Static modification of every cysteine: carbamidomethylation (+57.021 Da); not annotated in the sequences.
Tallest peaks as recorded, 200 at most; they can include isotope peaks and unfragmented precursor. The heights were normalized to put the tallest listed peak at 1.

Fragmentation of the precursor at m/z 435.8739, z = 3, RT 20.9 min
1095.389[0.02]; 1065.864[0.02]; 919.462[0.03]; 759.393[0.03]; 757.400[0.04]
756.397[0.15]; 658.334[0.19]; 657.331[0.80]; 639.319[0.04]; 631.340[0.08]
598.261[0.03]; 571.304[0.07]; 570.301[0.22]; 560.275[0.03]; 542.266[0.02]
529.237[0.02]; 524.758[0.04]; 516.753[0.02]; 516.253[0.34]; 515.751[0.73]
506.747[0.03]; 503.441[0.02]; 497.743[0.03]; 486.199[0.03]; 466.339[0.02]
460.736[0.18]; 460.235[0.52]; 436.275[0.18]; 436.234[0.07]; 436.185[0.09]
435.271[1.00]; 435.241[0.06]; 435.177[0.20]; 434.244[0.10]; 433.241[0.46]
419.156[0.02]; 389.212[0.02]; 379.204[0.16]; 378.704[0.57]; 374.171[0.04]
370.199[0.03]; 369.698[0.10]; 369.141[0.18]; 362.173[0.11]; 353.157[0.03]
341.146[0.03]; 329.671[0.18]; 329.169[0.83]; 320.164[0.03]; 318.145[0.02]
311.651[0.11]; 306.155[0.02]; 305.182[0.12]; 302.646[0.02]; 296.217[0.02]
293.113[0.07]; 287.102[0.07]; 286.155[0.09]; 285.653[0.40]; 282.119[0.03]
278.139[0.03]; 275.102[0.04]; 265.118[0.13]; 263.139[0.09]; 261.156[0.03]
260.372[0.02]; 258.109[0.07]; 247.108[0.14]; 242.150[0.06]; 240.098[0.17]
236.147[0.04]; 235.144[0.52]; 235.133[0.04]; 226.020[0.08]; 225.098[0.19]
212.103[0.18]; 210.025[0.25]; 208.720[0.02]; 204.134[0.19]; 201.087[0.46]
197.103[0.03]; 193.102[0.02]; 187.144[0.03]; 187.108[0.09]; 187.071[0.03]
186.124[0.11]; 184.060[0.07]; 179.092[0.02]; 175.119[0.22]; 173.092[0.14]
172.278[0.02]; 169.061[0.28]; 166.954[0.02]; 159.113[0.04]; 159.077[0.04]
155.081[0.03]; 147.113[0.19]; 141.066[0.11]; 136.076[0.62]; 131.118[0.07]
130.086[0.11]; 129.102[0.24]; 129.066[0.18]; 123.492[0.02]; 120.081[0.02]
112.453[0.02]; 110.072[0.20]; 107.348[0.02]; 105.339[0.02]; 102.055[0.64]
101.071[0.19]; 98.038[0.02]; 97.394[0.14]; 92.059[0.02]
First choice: EGAEYVSHGATGK
Est. probability: 99%
PTMs: none | Elemental formula: C55H84N16O21 | Error: +0.1 ppm | Intensity explained: 74% | From protein: argininosuccinate synthase (PLOB_00000660, A0ABN8N4B7) | Taxon: Porites lobata | Observed mass: 1304.600 Da
Assigned peaks:
| m/z | ion |
|---|---|
| 101.071 | int. GA-28 |
| 102.055 | a1 |
| 110.072 | immonium H |
| 129.066 | int. GA |
| 129.102 | y1-18 |
| 130.086 | y1-17 |
| 136.076 | immonium Y |
| 147.113 | y1 |
| 155.081 | int. AT-18 |
| 159.077 | a2 |
| 169.061 | b2-18 |
| 173.092 | int. AT |
| 186.124 | y2-18 |
| 187.071 | b2 |
| 187.108 | y2-17 |
| 197.103 | int. SH-28 |
| 201.087 | int. AE |
| 204.134 | y2 |
| 225.098 | int. SH |
| 235.144 | int. YV-28 |
| 236.147 | int. YV-28 M+1 |
| 240.098 | b3-18 |
| 258.109 | b3 |
| 263.139 | int. YV |
| 265.118 | int. EY-28 |
| 275.102 | int. EY-18 |
| 282.119 | int. SHG |
| 285.653 | y6^2 |
| 286.155 | y6^2 M+1 |
| 293.113 | int. EY |
| 305.182 | y3 |
| 320.164 | y7-18^2 |
| 329.169 | y7^2 |
| 329.671 | y7^2 M+1 |
| 353.157 | int. SHGA |
| 369.141 | b4-18 |
| 369.698 | y8-18^2 |
| 370.199 | y8-18^2 M+1 |
| 378.704 | y8^2 |
| 379.204 | y8^2 M+1 |
| 433.241 | y5 |
| 434.244 | y5 M+1 |
| 460.235 | y9^2 |
| 460.736 | y9^2 M+1 |
| 515.751 | y10-18^2 |
| 516.253 | y10-18^2 M+1 |
| 516.753 | y10-18^2 M+2 |
| 524.758 | y10^2 |
| 560.275 | y11^2 |
| 570.301 | y6 |
| 571.304 | y6 M+1 |
| 639.319 | y7-18 |
| 657.331 | y7 |
| 658.334 | y7 M+1 |
| 756.397 | y8 |
| 757.400 | y8 M+1 |
| 919.462 | y9 |

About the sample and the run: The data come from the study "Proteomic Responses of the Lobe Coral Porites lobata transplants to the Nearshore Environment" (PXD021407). organism=Porites lobata. Conditions of this sample: material: coral fragment; extract: host S9 post-mitochondrial protein fraction, tryptic digest. The proteins were cleaved with trypsin. Fragmentation was carried out by HCD, with Q Exactive as the instrument.